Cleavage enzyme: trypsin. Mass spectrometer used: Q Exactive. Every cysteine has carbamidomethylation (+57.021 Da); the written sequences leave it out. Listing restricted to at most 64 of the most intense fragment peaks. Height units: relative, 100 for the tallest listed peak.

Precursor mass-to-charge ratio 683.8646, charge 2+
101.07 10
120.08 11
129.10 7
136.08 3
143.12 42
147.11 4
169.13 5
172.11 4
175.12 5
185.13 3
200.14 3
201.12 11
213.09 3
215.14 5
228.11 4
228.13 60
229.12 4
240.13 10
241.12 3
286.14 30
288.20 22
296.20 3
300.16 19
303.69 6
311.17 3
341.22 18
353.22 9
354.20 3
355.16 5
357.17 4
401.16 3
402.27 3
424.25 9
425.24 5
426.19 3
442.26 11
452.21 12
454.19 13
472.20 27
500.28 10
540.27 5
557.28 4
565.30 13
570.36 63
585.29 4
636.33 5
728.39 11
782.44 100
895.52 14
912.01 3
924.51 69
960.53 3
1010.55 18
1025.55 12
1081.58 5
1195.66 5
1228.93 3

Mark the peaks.
129.10 y1-H2O | 147.11 y1 | 200.14 y2-H2O | 201.12 y2-NH3 | 240.13 internal PAA | 286.14 b3 | 300.16 internal DLA | 355.16 internal DPAA | 357.17 b4 | 402.27 y4 | 424.25 internal PAALA | 452.21 internal PDPAA | 454.19 b5-H2O | 472.20 b5 | 565.30 internal PDPAAL | 570.36 y6 | 585.29 b6 | 782.44 y8 | 895.52 y9 | 1010.55 y10 | 1081.58 y11

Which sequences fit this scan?
GDLADIPDPAALAK (99%)

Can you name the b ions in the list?
b3, b4, b5 and b6.

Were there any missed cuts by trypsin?
None were missed.

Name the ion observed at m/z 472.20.
The ion b5 accounts for m/z 472.20: the first 5 residues (GDLAD), charge 1+.